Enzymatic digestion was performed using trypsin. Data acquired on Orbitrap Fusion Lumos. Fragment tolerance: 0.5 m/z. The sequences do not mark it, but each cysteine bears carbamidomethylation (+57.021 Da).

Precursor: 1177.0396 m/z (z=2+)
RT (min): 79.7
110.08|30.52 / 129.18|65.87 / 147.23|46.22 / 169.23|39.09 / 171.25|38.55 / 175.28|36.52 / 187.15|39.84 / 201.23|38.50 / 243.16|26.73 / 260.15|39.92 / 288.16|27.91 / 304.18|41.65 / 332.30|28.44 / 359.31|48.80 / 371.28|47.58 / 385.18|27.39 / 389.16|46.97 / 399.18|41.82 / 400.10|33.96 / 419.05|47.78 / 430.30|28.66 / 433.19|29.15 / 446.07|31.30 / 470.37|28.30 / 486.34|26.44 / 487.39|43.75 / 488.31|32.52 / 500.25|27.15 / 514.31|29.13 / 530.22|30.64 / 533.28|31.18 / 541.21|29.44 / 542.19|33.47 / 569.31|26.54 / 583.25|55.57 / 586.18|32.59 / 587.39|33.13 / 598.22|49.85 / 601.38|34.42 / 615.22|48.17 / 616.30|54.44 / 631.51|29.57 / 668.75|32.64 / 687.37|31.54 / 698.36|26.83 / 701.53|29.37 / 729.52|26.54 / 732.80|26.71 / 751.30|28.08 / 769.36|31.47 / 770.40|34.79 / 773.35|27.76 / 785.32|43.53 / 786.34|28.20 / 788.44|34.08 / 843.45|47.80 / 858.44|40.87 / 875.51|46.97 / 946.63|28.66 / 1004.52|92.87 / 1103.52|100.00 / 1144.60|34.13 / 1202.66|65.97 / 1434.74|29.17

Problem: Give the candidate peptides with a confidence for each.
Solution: AESTDDNGETMVVESTAEQVLK 0.99

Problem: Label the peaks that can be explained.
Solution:
129.18 y1-H2O
147.23 y1
201.23 b2
243.16 y2-NH3
260.15 y2 or a3
288.16 b3
359.31 y3
389.16 b4
470.37 y4-NH3
487.39 y4
616.30 y5
687.37 y6
773.35 b8-NH3 or y14-H2O 2+
788.44 y7
875.51 y8
1004.52 y9
1103.52 y10
1202.66 y11
1434.74 y13

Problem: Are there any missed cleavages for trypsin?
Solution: No, none.

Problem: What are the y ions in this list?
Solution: y1, y3, y4, y5, y6, y7, y8, y9, y10, y11 and y13.